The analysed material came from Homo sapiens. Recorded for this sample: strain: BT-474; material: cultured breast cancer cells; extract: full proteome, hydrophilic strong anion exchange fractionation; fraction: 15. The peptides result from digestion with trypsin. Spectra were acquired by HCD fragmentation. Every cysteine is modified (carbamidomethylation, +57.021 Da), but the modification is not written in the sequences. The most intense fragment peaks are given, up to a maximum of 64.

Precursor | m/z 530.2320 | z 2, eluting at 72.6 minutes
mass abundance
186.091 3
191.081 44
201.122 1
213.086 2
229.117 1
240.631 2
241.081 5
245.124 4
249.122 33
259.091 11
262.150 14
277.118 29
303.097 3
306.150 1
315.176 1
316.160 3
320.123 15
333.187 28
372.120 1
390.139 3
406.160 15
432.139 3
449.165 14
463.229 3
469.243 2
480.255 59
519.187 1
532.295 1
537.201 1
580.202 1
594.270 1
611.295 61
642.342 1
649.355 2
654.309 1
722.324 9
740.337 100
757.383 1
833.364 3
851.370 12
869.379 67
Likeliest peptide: (carb)-FEEMFASR
Conf.: almost certain, 99%
Theoretical neutral mass: 1058.4491 Da
Share of listed intensity explained: 81%
Measured neutral mass: 1058.449 Da
Residues whose order the peaks leave open: S7-R8
Peak assignments: {"262.150": "y_2+", "333.187": "y_3+", "480.255": "y_4+", "240.631": "y_4++", "611.295": "y_5+", "306.150": "y_5++", "740.337": "y_6+", "869.379": "y_7+", "191.081": "b_1+", "320.123": "b_2+", "449.165": "b_3+", "580.202": "b_4+", "245.124": "y_2-NH3+", "315.176": "y_3-H2O+", "316.160": "y_3-NH3+", "463.229": "y_4-NH3+", "594.270": "y_5-NH3+", "722.324": "y_6-H2O+", "851.370": "y_7-H2O+", "241.081": "internal EE-H2O", "259.091": "internal EE", "537.201": "internal EEMF"}